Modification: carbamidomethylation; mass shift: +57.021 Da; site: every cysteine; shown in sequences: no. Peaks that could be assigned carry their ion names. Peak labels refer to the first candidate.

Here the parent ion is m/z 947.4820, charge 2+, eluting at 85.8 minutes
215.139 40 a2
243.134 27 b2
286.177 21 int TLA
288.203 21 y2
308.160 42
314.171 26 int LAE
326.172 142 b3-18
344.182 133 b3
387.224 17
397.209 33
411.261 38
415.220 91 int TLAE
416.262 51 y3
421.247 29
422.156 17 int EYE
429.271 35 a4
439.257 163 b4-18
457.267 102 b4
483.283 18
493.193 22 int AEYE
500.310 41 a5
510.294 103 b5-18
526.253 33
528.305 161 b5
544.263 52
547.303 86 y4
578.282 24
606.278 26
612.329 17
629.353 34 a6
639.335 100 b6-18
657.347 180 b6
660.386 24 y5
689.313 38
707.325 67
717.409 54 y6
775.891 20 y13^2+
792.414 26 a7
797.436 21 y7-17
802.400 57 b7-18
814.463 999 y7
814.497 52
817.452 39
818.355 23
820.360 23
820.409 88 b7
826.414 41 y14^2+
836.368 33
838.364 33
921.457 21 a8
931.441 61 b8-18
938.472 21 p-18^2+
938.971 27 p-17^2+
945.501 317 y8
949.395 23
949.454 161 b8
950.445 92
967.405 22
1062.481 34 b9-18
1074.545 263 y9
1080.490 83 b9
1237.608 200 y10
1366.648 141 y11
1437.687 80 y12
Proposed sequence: EITLAEYEMPGLMQLR [0.99]
PTMs: none; Precursor error: +6.2 ppm; Matched intensity: 85%; Backbone bonds with an ion: 13 of 15; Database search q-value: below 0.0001; Neutral mass: 1892.949 Da

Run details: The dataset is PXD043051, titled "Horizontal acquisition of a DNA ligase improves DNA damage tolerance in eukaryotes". The sample was obtained from Adineta vaga. Experimental condition: material: whole animal soluble protein extract. The protease used was trypsin. Measurements were performed with timsTOF Pro as the instrument.